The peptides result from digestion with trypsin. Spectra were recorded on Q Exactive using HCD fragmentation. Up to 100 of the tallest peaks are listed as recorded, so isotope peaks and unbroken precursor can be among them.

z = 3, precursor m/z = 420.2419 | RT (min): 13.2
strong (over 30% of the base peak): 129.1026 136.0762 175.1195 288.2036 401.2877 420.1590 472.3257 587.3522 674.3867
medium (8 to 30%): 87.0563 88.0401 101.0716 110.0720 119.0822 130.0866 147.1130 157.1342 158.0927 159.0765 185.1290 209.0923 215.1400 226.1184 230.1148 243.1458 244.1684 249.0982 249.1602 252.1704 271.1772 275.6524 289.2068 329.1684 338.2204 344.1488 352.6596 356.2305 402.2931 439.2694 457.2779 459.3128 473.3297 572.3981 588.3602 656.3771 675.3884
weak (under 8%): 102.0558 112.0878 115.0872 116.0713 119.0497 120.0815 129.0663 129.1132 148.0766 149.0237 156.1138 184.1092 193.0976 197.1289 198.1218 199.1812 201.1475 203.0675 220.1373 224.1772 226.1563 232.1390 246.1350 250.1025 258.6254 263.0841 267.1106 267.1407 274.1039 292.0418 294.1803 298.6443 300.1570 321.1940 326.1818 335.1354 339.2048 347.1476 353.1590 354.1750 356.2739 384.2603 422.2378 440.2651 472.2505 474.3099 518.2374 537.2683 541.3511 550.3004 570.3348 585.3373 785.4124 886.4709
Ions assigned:
ion	m/z
y(1)	175.1195
y(2)	288.2036
y(3)	401.2877
y(3)++	201.1475
y(5)	587.3522
y(5)++	294.1803
b(2)	243.1458
b(3)	356.2305
b(4)	457.2779
y(1)-NH3	158.0927
y(2)-NH3	271.1772
y(3)-NH3	384.2603
y(7)-NH3	785.4124
y(8)-NH3	886.4709
b(2)-NH3	226.1184
b(3)-H2O	338.2204
b(3)-NH3	339.2048
b(4)-H2O	439.2694
b(4)-H2O++	220.1373
a(1)	87.0563
internal ADL	300.1570
D immonium	88.0401
R-NH3 immonium	112.0878
R immonium	129.1132
y(2) iso1	289.2068
y(3) iso1	402.2931
y(5) iso1	588.3602
Sequences that fit: {"[Carbamidomethyl]-GKLTNTADLIR": "uncertain", "GK[Carbamidomethyl]LTNTADLIR": "outside chance"}
Precursor neutral mass: 1257.704 Da